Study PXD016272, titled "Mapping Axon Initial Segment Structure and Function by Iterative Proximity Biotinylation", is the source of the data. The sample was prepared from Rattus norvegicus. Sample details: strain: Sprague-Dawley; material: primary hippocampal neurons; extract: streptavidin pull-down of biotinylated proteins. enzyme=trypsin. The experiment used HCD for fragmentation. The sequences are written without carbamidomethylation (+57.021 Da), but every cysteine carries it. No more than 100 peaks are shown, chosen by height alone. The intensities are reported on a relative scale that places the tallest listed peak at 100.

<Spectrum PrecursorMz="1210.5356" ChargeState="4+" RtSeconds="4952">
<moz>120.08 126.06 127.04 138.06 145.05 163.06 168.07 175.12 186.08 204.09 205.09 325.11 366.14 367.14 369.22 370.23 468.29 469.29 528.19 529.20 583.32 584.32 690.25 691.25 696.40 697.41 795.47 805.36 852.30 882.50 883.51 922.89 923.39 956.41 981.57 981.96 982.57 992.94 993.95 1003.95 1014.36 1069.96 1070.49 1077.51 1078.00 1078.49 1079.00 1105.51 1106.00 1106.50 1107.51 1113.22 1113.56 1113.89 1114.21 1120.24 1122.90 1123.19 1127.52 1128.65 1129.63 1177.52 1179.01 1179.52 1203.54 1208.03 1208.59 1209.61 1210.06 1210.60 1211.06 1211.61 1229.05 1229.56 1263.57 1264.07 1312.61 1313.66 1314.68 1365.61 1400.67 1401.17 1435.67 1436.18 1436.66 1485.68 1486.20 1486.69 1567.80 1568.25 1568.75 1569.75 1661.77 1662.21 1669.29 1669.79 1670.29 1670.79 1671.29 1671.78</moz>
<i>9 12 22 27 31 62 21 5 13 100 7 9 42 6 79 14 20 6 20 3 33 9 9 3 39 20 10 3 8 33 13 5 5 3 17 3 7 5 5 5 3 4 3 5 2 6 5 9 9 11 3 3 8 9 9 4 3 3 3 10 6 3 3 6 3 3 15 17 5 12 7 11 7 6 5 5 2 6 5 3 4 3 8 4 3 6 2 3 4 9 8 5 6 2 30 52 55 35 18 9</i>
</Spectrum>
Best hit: no reliable match
Neutral mass: 4838.113 Da